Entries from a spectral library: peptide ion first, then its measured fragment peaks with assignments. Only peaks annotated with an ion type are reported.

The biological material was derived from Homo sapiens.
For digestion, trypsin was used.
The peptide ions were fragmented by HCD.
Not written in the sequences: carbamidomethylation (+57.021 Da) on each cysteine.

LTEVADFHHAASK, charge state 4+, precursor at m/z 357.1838
72.08 : 524 <immonium V>; 74.06 : 174 <y1^2+>; 84.05 : 113 <immonium E-H2O>; 84.08 : 132 <immonium K-NH3>; 86.10 : 999 <immonium L/I>; 88.04 : 33 <immonium D>; 102.06 : 109 <immonium E>; 110.07 : 202 <immonium H>; 120.08 : 88 <immonium F>; 129.10 : 142 <y1-H2O>;
130.09 : 52 <y1-NH3>; 147.11 : 58 <y1>; 159.08 : 28 <AS internal>; 187.07 : 31 <AD internal>; 187.14 : 47 <a2>; 197.13 : 56 <b2-H2O>; 203.10 : 148 <TE-CO internal>; 213.09 : 39 <TE-H2O internal>; 215.14 : 30 <b2>; 231.10 : 78 <TE internal>;
234.14 : 43 <y2>; 305.18 : 30 <y3>; 325.67 : 32 <y6^2+>; 326.17 : 57 <b3-H2O>; 376.22 : 35 <y4>; 399.20 : 55 <y7^2+>; 456.72 : 38 <y8^2+>; 492.24 : 67 <y9^2+>; 513.28 : 48 <y5>
Est. probability: 99%

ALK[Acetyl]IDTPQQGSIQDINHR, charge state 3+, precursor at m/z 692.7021
126.09 : 733 <immonium K(ac)-NH3>; 143.12 : 112 <immonium K(ac)>; 157.13 : 320 <a2>; 175.12 : 140 <y1>; 185.13 : 171 <b2>; 226.12 : 234 <PQ internal>; 256.20 : 291 <LK[Acetyl]-CO internal>; 284.20 : 167 <LK[Acetyl] internal>; 312.18 : 83 <y2>; 337.22 : 36 <b3-H2O>;
354.18 : 143 <PQQ internal>; 355.23 : 999 <b3>; 383.19 : 33 <y6-NH3^2+>; 399.22 : 103 <K[Acetyl]ID internal>; 426.22 : 201 <y3>; 468.32 : 71 <b4>; 500.27 : 67 <K[Acetyl]IDT internal>; 520.27 : 30 <y9^2+>; 539.31 : 227 <y4>; 575.29 : 37 <y10-H2O^2+>;
575.79 : 62 <y10-NH3^2+>; 584.29 : 38 <y10^2+>; 637.31 : 31 <y5-NH3>; 639.32 : 37 <y11-H2O^2+>; 639.82 : 72 <y11-NH3^2+>; 654.33 : 213 <y5>; 684.40 : 78 <b6>; 687.85 : 63 <y12-H2O^2+>; 688.34 : 142 <y12-NH3^2+>; 696.85 : 794 <y12^2+>;
738.37 : 54 <y13-H2O^2+>; 738.87 : 95 <y13-NH3^2+>; 747.38 : 369 <y13^2+>; 765.37 : 47 <y6-NH3>; 782.39 : 338 <y6>; 795.89 : 75 <y14-H2O^2+>; 796.38 : 128 <y14-NH3^2+>; 804.89 : 332 <y14^2+>; 852.42 : 64 <y15-H2O^2+>; 852.93 : 93 <y15-NH3^2+>;
861.43 : 324 <y15^2+>; 895.48 : 146 <y7>; 937.49 : 34 <y16-H2O^2+>; 946.49 : 133 <y16^2+>; 982.51 : 127 <y8>; 1022.50 : 38 <y9-NH3>; 1039.53 : 477 <y9>; 1150.57 : 109 <y10-NH3>; 1167.59 : 231 <y10>; 1278.63 : 36 <y11-NH3>;
1295.66 : 46 <y11>; 1392.70 : 88 <y12>
Est. probability: 85%
Competing matches: [Acetyl]-ALKIDTPQQGSIQDINHR - 15%

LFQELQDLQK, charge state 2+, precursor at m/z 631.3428
101.07 : 327 <immonium Q>; 102.06 : 103 <immonium E>; 120.08 : 999 <immonium F>; 129.10 : 261 <y1-H2O>; 130.09 : 97 <y1-NH3>; 147.11 : 230 <y1>; 216.10 : 158 <QD-CO internal>; 233.17 : 685 <a2>; 242.15 : 106 <LQ internal>; 244.09 : 96 <QD internal>;
257.16 : 58 <y2-H2O>; 258.11 : 94 <QE internal>; 258.14 : 119 <y2-NH3>; 261.16 : 194 <b2>; 275.17 : 108 <y2>; 276.14 : 154 <FQ internal>; 357.18 : 135 <LQD internal>; 388.26 : 124 <y3>; 389.22 : 92 <b3>; 492.26 : 219 <y8-H2O^2+>;
503.28 : 267 <y4>; 614.32 : 149 <b5-NH3>; 744.43 : 339 <y6>; 855.46 : 55 <y7-H2O>; 873.47 : 457 <y7>; 983.51 : 121 <y8-H2O>; 984.50 : 347 <y8-NH3>; 1001.53 : 325 <y8>; 1148.59 : 50 <y9>
Est. probability: 90%

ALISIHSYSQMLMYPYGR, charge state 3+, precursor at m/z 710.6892
110.07 : 66 <immonium H>; 136.08 : 198 <immonium Y>; 157.13 : 203 <a2>; 175.12 : 78 <y1>; 185.13 : 180 <b2>; 216.10 : 28 <SQ internal>; 217.14 : 79 <ML-CO internal>; 225.10 : 27 <HS internal>; 232.14 : 25 <y2>; 233.13 : 87 <YP-CO internal>;
245.13 : 57 <ML internal>; 246.63 : 135 <y4^2+>; 261.12 : 61 <YP internal>; 267.12 : 70 <MY-CO internal>; 295.11 : 21 <MY internal>; 298.21 : 24 <b3>; 320.17 : 21 <SIH-H2O internal>; 328.16 : 92 <y5^2+>; 338.18 : 27 <SIH internal>; 367.24 : 21 <b4-H2O>;
395.20 : 86 <y3>; 425.21 : 25 <SIHS internal>; 475.23 : 119 <y4-NH3>; 492.26 : 975 <y4>; 541.78 : 83 <b10-H2O^2+>; 550.79 : 61 <b10^2+>; 607.40 : 20 <a6>; 616.31 : 26 <b11^2+>; 635.39 : 57 <b6>; 655.32 : 731 <y5>;
722.42 : 72 <b7>; 786.36 : 999 <y6>; 816.87 : 25 <y13^2+>; 885.49 : 65 <b8>; 899.44 : 353 <y7>; 954.51 : 67 <b9-H2O>; 972.52 : 32 <b9>; 1030.48 : 154 <y8>; 1082.56 : 168 <b10-H2O>; 1100.57 : 322 <b10>;
1203.61 : 28 <a11>; 1231.61 : 242 <b11>; 1344.71 : 82 <b12>; 1408.64 : 22 <y11>; 1495.66 : 54 <y12>
Est. probability: 99%

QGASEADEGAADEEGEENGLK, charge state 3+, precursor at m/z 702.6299
101.07 : 160 <a1>; 102.06 : 977 <immonium E>; 129.10 : 261 <y1-H2O>; 130.09 : 182 <y1-NH3>; 147.11 : 452 <y1>; 257.12 : 155 <b3>; 316.11 : 183 <EAD internal>; 317.22 : 184 <y3>; 374.12 : 164 <DEE internal>; 456.17 : 159 <b5-NH3>;
560.30 : 264 <y5>; 641.25 : 159 <b7-H2O>; 659.26 : 205 <b7>; 689.34 : 170 <y6>; 746.37 : 999 <y7>; 827.31 : 229 <b9-H2O>; 845.33 : 360 <b9>; 875.41 : 564 <y8>; 898.35 : 182 <b10-H2O>; 916.36 : 249 <b10>;
1004.45 : 269 <y9>; 1119.49 : 359 <y10>; 1190.51 : 228 <y11>
Est. probability: 99%

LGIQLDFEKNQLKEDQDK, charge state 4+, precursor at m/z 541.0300
120.08 : 429 <immonium F>; 129.10 : 584 <y1-H2O>; 130.09 : 210 <y1-NH3>; 143.12 : 999 <a2>; 147.11 : 319 <y1>; 171.11 : 313 <b2>; 201.12 : 48 <LD-CO internal>; 214.16 : 108 <IQ-CO internal>; 229.12 : 61 <LD internal>; 240.13 : 120 <EK-H2O internal>;
242.15 : 258 <IQ internal>; 243.11 : 45 <NQ internal>; 244.09 : 46 <DQ internal>; 249.12 : 46 <FE-CO internal>; 258.15 : 59 <EK internal>; 262.14 : 173 <y2>; 277.12 : 129 <FE internal>; 299.17 : 385 <GIQ internal>; 357.18 : 59 <QLD internal>; 372.19 : 229 <y3-H2O>;
373.17 : 317 <y3-NH3>; 390.20 : 269 <y3>; 412.26 : 51 <b4>; 505.23 : 287 <y4>; 616.26 : 268 <y5-H2O>; 623.32 : 49 <y10^2+>; 634.27 : 250 <y5>; 687.85 : 57 <y11^2+>; 744.35 : 53 <y6-H2O>; 745.34 : 46 <y6-NH3>;
761.39 : 136 <y12^2+>; 761.88 : 143 <y12^2+ 13C>; 762.37 : 483 <y6>; 818.90 : 164 <y13^2+>; 819.40 : 226 <y13^2+ 13C>; 866.93 : 45 <y14-NH3^2+>; 875.44 : 382 <y7>; 930.96 : 112 <y15-NH3^2+>; 986.48 : 168 <y8-NH3>; 1117.55 : 180 <y9>
Est. probability: 90%